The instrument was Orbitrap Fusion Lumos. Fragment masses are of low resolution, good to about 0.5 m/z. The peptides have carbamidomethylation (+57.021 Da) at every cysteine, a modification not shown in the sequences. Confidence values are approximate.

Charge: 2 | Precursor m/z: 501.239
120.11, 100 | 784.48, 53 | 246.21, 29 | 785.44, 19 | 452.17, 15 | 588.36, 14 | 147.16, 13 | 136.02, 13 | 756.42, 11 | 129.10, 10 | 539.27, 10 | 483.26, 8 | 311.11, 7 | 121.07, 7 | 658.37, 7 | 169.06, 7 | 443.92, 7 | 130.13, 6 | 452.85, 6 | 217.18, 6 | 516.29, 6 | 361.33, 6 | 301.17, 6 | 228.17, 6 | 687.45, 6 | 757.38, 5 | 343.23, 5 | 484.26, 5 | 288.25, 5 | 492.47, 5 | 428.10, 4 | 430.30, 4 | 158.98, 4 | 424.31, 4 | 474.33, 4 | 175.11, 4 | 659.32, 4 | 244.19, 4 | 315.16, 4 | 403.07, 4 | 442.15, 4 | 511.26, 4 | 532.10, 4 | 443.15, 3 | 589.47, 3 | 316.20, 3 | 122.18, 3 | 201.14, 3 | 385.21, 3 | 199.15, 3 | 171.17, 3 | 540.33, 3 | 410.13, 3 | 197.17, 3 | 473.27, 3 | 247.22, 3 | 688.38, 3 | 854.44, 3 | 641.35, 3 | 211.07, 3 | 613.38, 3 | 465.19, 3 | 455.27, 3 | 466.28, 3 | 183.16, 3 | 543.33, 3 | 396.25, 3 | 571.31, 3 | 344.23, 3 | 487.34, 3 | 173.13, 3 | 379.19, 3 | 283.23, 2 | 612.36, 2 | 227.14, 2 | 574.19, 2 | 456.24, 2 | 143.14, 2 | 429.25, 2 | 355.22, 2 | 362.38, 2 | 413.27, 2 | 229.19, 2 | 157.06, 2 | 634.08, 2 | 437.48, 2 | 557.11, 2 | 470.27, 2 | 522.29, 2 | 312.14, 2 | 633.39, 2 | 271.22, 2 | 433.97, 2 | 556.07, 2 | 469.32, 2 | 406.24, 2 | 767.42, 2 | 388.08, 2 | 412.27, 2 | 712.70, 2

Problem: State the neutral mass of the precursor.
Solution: The m/z less the proton mass (1.00728), all multiplied by 2, is 1000.463 Da.

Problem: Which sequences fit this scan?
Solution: FS(ph)VNLDVK, probability 99%

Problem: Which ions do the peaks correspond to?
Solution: y1-H2O (129.10), y1 (147.16), b2-H3PO4 (217.18), y2 (246.21), b2 (315.16), b3-H3PO4 (316.20), y3-H2O (343.23), y3 (361.33), b3-H2O (396.25), b4-H3PO4 (430.30), p-H3PO4 2+ (452.17), y4 (474.33), b5-H3PO4 (543.33), y5-NH3 (571.31), y5 (588.36), y5 isotope (589.47), b5 (641.35), b6-H3PO4 (658.37), y6 (687.45), y6 isotope (688.38), y7-H3PO4 or b6 (756.42), b7-H3PO4 (757.38), y7 (854.44)

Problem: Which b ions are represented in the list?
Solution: b2 and b5.

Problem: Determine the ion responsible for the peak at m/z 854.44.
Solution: The m/z 854.44 peak is y7, meaning the last 7 residues (SVNLDVK), charge 1+.